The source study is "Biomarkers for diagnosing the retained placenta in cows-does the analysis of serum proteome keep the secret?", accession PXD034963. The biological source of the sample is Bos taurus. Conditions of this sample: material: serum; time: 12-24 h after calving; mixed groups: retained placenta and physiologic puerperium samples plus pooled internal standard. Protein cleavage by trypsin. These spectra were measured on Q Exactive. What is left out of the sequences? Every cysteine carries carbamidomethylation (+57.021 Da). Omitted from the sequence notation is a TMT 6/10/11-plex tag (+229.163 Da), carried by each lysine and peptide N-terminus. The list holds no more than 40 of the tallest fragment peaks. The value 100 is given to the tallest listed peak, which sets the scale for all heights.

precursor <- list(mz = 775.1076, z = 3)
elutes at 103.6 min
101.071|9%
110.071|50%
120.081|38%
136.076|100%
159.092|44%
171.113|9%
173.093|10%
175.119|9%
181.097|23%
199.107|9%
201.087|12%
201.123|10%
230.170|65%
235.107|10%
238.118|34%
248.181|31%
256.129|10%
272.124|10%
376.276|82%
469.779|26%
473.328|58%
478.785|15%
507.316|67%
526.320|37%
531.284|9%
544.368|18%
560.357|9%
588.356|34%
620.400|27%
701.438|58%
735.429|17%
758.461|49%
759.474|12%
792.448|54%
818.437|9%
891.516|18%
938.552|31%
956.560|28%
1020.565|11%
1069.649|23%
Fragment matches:
136.08  imm Y
171.11  int(GL)
173.09  int(AE-CO)
181.10  int(PT-H2O)
199.11  int(PT)
201.09  int(AE)
230.17  tag ion
235.11  int(YA)
238.12  int(GPT-H2O)
256.13  int(GPT)
272.12  int(VGD)
376.28  y1
507.32  y2
560.36  a4
588.36  b4
620.40  y3
701.44  b5
735.43  y4
758.46  b6
792.45  y5
891.52  y6
938.55  b8-H2O
956.56  b8
1020.57  y7
1069.65  b9
Matches:
#1 TSGLLGPTLYAEVGDIMK (99%)
Molecular formula: C99[13C]8H177N21[15N]2O31S
Theoretical neutral mass: 2322.2911 Da
Mass error: +4.3 ppm
Share of listed intensity explained: 68%
Backbone bonds with an ion: 12 of 17
Species: Bos taurus
Order not fixed by the main ion series: T1-L4, P7-T8, Y10-A11